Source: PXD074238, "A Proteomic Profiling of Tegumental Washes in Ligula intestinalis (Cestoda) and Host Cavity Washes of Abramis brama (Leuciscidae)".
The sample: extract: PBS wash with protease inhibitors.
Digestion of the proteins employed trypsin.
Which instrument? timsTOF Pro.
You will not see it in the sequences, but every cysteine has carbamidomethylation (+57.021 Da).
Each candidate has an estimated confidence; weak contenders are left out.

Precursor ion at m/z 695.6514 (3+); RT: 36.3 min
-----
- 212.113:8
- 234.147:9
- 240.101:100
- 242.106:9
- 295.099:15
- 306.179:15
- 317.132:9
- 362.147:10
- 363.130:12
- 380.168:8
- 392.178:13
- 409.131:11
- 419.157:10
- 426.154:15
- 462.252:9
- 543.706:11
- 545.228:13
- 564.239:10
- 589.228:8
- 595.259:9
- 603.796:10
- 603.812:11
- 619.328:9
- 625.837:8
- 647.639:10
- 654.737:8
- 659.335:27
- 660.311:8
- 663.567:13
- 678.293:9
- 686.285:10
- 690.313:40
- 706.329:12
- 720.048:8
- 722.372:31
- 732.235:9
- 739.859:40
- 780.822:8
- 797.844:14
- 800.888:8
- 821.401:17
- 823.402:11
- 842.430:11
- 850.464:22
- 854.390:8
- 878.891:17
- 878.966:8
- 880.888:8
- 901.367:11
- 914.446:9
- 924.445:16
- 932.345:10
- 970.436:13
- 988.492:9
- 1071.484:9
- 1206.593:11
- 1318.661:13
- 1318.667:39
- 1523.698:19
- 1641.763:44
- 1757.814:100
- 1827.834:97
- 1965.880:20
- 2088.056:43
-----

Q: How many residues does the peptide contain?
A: Peptide length = 17 residues.

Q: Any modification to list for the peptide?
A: No reportable modification.

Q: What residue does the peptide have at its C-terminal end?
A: K, lysine.

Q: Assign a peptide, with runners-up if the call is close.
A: EQADYCISHMKPYLDSK (confidence 0.99)

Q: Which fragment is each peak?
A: 234.147 (y2) | 462.252 (y4) | 722.372 (y6) | 850.464 (y7) | 1318.667 (y11) | 739.859 (y12^2+) | 1641.763 (y13) | 821.401 (y13^2+) | 878.891 (y14^2+) | 1827.834 (y15) | 240.101 (b2-18) | 426.154 (b4-18) | 589.228 (b5-18) | 392.178 (internal-YLD)

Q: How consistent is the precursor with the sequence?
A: The calculated m/z is 695.6520, so the error is -0.9 ppm.

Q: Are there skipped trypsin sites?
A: None were missed.

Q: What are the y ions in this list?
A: y2, y4, y6, y7, y11, y12, y13, y14 and y15.

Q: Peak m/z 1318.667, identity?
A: Assignment for m/z 1318.667: y11, i.e. the last 11 residues (ISHMKPYLDSK), charge 1+.